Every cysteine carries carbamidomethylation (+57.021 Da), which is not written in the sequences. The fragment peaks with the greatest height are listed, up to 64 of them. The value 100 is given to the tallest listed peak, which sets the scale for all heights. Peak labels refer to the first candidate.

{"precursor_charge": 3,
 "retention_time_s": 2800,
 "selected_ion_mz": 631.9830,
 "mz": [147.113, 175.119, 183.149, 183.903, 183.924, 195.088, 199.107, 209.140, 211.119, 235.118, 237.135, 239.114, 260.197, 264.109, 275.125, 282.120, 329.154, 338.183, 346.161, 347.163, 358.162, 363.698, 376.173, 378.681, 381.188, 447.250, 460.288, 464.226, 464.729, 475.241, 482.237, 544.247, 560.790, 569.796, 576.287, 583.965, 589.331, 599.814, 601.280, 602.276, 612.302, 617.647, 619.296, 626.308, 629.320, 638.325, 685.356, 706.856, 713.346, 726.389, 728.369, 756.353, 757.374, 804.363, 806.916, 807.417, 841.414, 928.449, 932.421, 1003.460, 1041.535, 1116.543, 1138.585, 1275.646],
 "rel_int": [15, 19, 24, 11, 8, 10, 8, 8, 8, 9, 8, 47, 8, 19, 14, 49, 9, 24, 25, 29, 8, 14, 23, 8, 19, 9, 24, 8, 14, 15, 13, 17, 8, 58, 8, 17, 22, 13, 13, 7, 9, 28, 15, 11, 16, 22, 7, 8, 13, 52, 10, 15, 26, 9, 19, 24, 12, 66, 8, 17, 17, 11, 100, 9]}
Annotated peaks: 175.119 [y1], 460.288 [y4], 589.331 [y5], 726.389 [y6], 363.698 [y6(2+)], 841.414 [y7], 928.449 [y8], 464.729 [y8(2+)], 1041.535 [y9], 1138.585 [y10], 569.796 [y10(2+)], 1275.646 [y11], 638.325 [y11(2+)], 706.856 [y12(2+)], 757.374 [y13(2+)], 806.916 [y14(2+)], 583.965 [y15(3+)], 282.120 [b2], 381.188 [b3], 482.237 [b4], 619.296 [b5], 756.353 [b6], 378.681 [b6(2+)], 560.790 [y10-H2O(2+)], 629.320 [y11-H2O(2+)], 264.109 [b2-H2O], 464.226 [b4-H2O], 601.280 [b5-H2O], 626.308 [precursor-NH3(3+)], 209.140 [int HV-CO], 211.119 [int TH-CO], 235.118 [int HP], 237.135 [int HV], 239.114 [int TH], 275.125 [int HH], 338.183 [int HVT], 358.162 [int THH-H2O], 376.173 [int THH], 475.241 [int HVTH], 807.417 [y14(2+) iso1]
Candidate: (+43.01)-THVTHHPISDHEATLR
Conf.: uncertain, 50%
Runners-up: (+43.01)-THVTHHPLSDHEATLR, uncertain, 50%
Mass alone cannot separate the I and L versions.
Neutral mass: 1892.927 Da

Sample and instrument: Material from Homo sapiens was analysed. Recorded for this sample: material: high-grade serous ovarian tumour tissue; clinical group: high-grade serous ovarian cancer. The peptides result from digestion with trypsin. Dissociation method: HCD.